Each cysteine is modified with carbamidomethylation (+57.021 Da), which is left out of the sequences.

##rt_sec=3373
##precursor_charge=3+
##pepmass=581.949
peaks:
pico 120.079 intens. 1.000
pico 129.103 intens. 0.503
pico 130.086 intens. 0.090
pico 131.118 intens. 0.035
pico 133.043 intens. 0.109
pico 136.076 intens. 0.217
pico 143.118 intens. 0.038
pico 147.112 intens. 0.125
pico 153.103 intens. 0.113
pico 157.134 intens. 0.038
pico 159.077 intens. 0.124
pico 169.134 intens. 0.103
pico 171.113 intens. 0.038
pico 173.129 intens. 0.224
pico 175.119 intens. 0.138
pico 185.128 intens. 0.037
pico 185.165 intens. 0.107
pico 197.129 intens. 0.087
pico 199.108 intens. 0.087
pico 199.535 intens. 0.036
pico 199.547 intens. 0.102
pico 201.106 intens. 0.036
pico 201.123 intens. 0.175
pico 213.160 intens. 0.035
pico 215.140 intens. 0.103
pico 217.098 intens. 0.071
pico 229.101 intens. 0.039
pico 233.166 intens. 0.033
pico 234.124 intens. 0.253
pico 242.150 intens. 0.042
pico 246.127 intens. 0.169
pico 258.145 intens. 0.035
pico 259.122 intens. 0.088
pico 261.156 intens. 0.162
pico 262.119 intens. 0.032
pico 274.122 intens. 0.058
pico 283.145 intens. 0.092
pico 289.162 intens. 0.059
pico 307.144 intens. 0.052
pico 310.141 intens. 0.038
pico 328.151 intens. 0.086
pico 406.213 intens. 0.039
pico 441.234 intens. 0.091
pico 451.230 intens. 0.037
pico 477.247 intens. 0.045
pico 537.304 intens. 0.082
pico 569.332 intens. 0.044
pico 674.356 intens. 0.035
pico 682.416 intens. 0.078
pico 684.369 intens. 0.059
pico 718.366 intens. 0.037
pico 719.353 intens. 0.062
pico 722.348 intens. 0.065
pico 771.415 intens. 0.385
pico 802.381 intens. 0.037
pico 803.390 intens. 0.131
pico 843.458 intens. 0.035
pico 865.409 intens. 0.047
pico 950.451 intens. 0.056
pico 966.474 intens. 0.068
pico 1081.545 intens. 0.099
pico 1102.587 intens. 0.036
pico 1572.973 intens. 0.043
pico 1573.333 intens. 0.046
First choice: NFCLQYFPHAATFK (probable, 90%)
Modified residues: only the fixed ones
Calculated mass: 1742.8239 Da
Intensity explained: 45%
Cleavages seen: 6 of 13
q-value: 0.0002
Observed mass: 1742.825 Da
Residues whose order the peaks leave open: N1-F2, C3-Q5, Y6-F7, A10-F13
Peak annotations: [(120.079, "F immonium"), (129.103, "y1-H2O"), (771.415, "y7"), (234.124, "a2"), (136.076, "Y immonium"), (147.112, "y1"), (133.043, "C(cam) immonium"), (1081.545, "y9"), (130.086, "y1-NH3"), (537.304, "y5"), (451.230, "y8-NH3++"), (674.356, "y6"), (262.119, "b2")]

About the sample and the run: Taxonomy: Schistosoma mansoni. Sample conditions: material: esophageal fragment; time: adult, 45 days after mouse infection. Proteins were subjected to digestion with trypsin.